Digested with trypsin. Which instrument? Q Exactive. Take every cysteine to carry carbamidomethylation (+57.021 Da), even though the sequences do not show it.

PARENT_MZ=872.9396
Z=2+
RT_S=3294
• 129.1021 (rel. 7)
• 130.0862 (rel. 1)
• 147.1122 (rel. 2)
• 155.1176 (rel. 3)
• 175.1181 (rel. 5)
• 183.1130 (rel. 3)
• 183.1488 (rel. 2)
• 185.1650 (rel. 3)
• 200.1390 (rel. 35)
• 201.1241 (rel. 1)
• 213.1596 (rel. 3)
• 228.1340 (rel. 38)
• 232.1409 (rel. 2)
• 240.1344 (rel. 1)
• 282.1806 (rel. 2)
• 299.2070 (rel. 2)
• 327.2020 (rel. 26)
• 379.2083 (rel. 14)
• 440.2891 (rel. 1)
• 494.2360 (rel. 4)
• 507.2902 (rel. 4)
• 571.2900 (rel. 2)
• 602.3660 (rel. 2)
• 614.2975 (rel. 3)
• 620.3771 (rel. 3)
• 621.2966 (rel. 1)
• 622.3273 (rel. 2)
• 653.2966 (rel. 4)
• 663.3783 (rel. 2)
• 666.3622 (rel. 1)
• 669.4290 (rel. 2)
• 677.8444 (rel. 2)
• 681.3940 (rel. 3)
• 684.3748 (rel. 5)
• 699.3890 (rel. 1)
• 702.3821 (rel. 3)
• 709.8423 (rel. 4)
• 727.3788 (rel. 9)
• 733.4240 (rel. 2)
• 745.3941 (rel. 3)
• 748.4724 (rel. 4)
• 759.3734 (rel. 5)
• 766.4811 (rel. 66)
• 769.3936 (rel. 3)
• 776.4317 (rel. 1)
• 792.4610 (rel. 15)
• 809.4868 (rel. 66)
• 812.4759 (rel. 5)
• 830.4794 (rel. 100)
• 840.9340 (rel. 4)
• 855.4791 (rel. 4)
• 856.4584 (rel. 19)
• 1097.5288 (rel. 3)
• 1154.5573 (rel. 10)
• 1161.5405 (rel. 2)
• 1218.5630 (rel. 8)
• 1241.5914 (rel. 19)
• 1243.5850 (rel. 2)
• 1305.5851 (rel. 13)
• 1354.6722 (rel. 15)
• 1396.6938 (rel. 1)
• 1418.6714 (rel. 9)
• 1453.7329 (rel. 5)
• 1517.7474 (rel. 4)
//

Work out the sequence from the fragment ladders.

For precursor m/z 872.9396 and charge 2+: neutral mass 1743.865 Da.

The y ions, taken from the C-terminus, build up from water plus a proton (19.018):
y1 175.1181: +156.1003 = R
y2 232.1409: +57.0228 = G
y3 379.2083: +147.0674 = F
y4 494.2360: +115.0277 = D
y5 622.3273: +128.0913 = K
y6 769.3936: +147.0663 = F
y(n) 1161.5405: +392.1469 = a stretch that the mass alone does not identify
y(n) 1218.5630: +57.0225 = G
y(n) 1305.5851: +87.0221 = S
y(n) 1418.6714: +113.0863 = L/I
y(n) 1517.7474: +99.0760 = V
MH+ minus the last y ion: 227.12 = a gap that may be A + R, or L/I + N, or Q + V (this step gives no order)

b ladder (N-terminus first), start = proton (1.007):
b2 228.1340: +227.1267 = a gap that may be A + R, or L/I + N, or Q + V (this step gives no order)
b3 327.2020: +99.0680 = V
b4 440.2891: +113.0871 = L/I

So far the sequence reads <gap 227.1267>VLSG<gap 392.1469>FKDFGR, with masses in place of the unread parts. L = Leu or Ile.

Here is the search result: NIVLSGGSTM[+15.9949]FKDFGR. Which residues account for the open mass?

NI weighs 227.127, for the gap of 227.1267.
GSTM[+15.9949] weighs 392.137, for the gap of 392.1469.
The whole peptide comes to 1743.861 Da, against 1743.865 measured.

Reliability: 99%
Peak assignments: 175.12 [y1], 200.14 [a2], 228.13 [b2], 232.14 [y2], 299.21 [a3], 327.20 [b3], 379.21 [y3], 440.29 [b4], 494.24 [y4], 621.30 [y12-CH4SO^2], 622.33 [y5], 653.30 [y12^2], 677.84 [y13-CH4SO^2], 709.84 [y13^2], 727.38 [y14-CH4SO^2], 759.37 [y14^2], 769.39 [y6], 840.93 [precursor-CH4SO^2], 1097.53 [y10-CH4SO], 1154.56 [y11-CH4SO], 1161.54 [y10], 1218.56 [y11], 1241.59 [y12-CH4SO], 1305.59 [y12], 1354.67 [y13-CH4SO], 1418.67 [y13], 1453.73 [y14-CH4SO], 1517.75 [y14]